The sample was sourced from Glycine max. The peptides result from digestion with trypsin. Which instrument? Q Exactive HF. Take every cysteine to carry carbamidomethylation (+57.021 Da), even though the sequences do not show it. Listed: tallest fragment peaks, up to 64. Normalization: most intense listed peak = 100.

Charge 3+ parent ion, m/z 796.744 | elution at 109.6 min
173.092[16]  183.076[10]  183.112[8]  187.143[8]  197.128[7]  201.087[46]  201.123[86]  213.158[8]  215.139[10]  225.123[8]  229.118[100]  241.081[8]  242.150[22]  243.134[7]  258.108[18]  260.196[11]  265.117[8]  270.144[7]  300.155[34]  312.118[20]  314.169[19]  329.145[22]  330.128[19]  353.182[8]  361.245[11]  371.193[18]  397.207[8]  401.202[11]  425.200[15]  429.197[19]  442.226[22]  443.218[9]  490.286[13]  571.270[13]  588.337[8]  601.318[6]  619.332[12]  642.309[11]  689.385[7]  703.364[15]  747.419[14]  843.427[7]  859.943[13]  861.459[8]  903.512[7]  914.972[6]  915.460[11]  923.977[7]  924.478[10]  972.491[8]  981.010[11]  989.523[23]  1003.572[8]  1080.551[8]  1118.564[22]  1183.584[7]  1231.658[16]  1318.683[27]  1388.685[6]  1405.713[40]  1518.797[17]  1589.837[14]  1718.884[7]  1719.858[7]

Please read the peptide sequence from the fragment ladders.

Precursor m/z 796.744 at 3+ works out to 2387.210 Da neutral mass.

We read the y series from the C-terminus, starting from water plus a proton (19.018):
y2 260.196: +241.178 = tentatively K + L/I, order unknown
y3 361.245: +101.049 = T
y4 490.286: +129.041 = E
y5 619.332: +129.046 = E
y6 747.419: +128.087 = K
y8 989.523: +242.104 = tentatively N + Q, order unknown
y9 1118.564: +129.041 = E
y10 1231.658: +113.094 = L/I
y11 1318.683: +87.025 = S
y12 1405.713: +87.030 = S
y13 1518.797: +113.084 = L/I
y14 1589.837: +71.040 = A
y15 1718.884: +129.047 = E
Remainder from the last y ion to MH+: 669.33 = a gap of unknown composition

b series, read from the N-terminus, beginning at a proton (1.007):
b2 229.118: +228.111 = tentatively D + L/I, or E + V, or M + P, order unknown
b3 300.155: +71.037 = A
b4 429.197: +129.042 = E

The complement of y 1718.884 lies 241.14 from b 429.197: tentatively L/I + Q, order unknown

Together the steps give <228.111>AE<241.14>EALSSLE<242.104>KEET<241.178>, with each open stretch written as its mass. Leu and Ile weigh the same, so both are written L.

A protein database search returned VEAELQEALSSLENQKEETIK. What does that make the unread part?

228.111: VE, 228.111 by calculation
241.14: LQ, 241.143 by calculation
242.104: NQ, 242.102 by calculation
241.178: IK, 241.179 by calculation
Its calculated mass is 2387.207 Da, and the precursor gives 2387.210.

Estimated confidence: secure, 99%
Ions assigned: 260.196 = y2, 361.245 = y3, 490.286 = y4, 619.332 = y5, 747.419 = y6, 989.523 = y8, 1118.564 = y9, 1231.658 = y10, 1318.683 = y11, 1405.713 = y12, 703.364 = y12++, 1518.797 = y13, 1589.837 = y14, 1718.884 = y15, 859.943 = y15++, 923.977 = y16++, 1080.551 = y19++, 229.118 = b2, 300.155 = b3, 429.197 = b4, 601.318 = y5-H2O, 972.491 = y8-NH3, 1388.685 = y12-NH3, 914.972 = y16-H2O++, 915.460 = y16-NH3++, 201.123 = a2, 401.202 = a4, 173.092 = internal EA-CO, 183.076 = internal EA-H2O, 187.143 = internal TI-CO, 197.128 = internal TI-H2O, 201.087 = internal EA, 215.139 = internal TI, 225.123 = internal EL-H2O, 242.150 = internal LQ, 243.134 = internal EL, 258.108 = internal QE, 312.118 = internal EAE-H2O, 314.169 = internal AEL, 329.145 = internal QEA, 330.128 = internal EAE, 353.182 = internal ELQ-H2O, 371.193 = internal ELQ, 442.226 = internal AELQ, 924.478 = y16++ 13C